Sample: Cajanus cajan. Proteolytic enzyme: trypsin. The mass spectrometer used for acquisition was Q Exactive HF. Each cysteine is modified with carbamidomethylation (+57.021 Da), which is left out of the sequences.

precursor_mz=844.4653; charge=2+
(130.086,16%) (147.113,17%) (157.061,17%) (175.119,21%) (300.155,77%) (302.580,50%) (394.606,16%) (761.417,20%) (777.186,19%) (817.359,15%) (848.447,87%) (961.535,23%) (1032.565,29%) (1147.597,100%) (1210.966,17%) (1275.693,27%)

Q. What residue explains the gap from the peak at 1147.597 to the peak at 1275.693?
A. The interval measures 128.096 and matches lysine (K), residue mass 128.095.

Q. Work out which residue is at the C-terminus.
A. Lysine, i.e. K.

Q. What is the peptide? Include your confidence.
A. LGELKDAISGGSTQAIK
Posterior probability: 99%

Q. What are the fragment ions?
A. 147.113 y(1), 761.417 y(8), 848.447 y(9), 961.535 y(10), 1032.565 y(11), 1147.597 y(12), 1275.693 y(13), 300.155 b(3), 130.086 y(1)-NH3